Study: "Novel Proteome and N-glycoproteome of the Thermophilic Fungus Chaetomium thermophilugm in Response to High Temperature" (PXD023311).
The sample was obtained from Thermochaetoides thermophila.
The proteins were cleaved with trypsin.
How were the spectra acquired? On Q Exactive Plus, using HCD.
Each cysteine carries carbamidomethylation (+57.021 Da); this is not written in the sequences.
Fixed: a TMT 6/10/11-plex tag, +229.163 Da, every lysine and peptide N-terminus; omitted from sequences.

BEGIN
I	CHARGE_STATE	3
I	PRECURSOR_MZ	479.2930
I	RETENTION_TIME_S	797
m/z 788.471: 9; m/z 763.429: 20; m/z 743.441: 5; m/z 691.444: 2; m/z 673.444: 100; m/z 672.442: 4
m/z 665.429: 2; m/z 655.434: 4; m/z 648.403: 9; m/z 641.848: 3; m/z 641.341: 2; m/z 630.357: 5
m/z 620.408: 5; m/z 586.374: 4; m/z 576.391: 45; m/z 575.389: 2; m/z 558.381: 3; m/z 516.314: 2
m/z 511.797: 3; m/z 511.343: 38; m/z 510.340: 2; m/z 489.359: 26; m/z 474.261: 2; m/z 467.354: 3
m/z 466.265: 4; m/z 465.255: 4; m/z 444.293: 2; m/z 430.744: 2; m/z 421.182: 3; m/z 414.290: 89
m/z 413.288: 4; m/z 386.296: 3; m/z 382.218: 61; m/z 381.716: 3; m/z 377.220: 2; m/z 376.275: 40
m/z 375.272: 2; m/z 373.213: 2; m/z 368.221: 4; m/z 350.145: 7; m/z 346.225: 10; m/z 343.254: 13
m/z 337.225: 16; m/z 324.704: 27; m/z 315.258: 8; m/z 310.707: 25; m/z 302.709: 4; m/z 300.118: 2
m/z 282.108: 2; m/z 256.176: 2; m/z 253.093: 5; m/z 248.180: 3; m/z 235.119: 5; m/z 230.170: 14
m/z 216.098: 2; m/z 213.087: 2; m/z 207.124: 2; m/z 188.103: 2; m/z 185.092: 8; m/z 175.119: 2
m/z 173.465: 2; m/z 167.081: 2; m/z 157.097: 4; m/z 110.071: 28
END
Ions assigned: y1 (376.275), y2 (489.359), y3 (576.391), y4 (673.444), y4++ (337.225), y5 (788.471), y7++ (511.797), b1 (343.254), b2 (414.290), b3 (511.343), b4 (648.403), b4++ (324.704), b5 (763.429), b5++ (382.218), b6++ (430.744), b7++ (474.261), y3-H2O (558.381), y4-H2O (655.434), b5-H2O++ (373.213), b7-H2O++ (465.255), a1 (315.258), a2 (386.296), a4 (620.408), int. PS-CO (157.097), int. PS-H2O (167.081), int. PS (185.092), int. PH-CO (207.124), int. DP (213.087), int. PH (235.119), int. HD (253.093), int. DPS-H2O (282.108), int. DPS (300.118), int. PHD (350.145), int. APHD (421.182), H immonium (110.071), tag ion (230.170)
Proposed peptide: IAPHDPSIK, probability 0.99
Molecular formula: C60[13C]8H112N14[15N]2O17
Theoretical neutral mass: 1434.8600 Da
Matched intensity: 85%
Protein match: EDC4-like protein pdc1 beta-propeller domain-containing protein (CTHT_0007720, G0RYS4)
Organism: Chaetomium thermophilum
Order not fixed by the main ion series: none